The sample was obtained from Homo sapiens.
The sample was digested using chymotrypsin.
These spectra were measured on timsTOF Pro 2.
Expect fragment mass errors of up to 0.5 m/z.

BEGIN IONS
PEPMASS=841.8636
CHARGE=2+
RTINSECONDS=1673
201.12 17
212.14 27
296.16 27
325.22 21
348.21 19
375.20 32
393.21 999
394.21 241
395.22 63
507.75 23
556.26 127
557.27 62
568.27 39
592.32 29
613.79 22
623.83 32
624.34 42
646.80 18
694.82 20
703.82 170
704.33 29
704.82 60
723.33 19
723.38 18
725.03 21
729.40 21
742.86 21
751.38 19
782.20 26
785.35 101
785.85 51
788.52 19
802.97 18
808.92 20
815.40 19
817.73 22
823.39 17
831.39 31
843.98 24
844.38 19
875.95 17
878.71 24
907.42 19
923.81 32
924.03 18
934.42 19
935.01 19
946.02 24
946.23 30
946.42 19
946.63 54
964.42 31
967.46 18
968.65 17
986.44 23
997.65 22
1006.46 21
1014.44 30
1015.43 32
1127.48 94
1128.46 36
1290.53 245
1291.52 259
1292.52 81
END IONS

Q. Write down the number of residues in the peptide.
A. Its length is 17 residues.

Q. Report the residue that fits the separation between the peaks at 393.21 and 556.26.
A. The separation is 163.05, consistent with tyrosine (Y) at residue mass 163.06.

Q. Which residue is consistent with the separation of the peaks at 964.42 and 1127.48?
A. Taking the difference yields 163.06, in agreement with tyrosine (Y), residue mass 163.06.

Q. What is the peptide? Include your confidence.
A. (ac)-AYPGHPGAGGGYYPGGY (0.99)

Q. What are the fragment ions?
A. y3 at 296.16, y4 at 393.21, y5 at 556.26, y15²⁺ at 703.82, y16²⁺ at 785.35, b5 at 568.27, b10 at 907.42, b11 at 964.42, b12 at 1127.48, b13 at 1290.53, y4-H2O at 375.20, y14-H2O at 1291.52, b7-H2O at 704.33, b11-H2O at 946.42, y4 isotope at 394.21, y5 isotope at 557.27, b12 isotope at 1128.46, y14-H2O isotope at 1292.52

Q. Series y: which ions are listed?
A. y3, y4, y5, y15 and y16.

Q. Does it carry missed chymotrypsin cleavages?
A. missed=1; after Y12.

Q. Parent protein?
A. Sorcin (SRI, P30626), residues 2 to 18.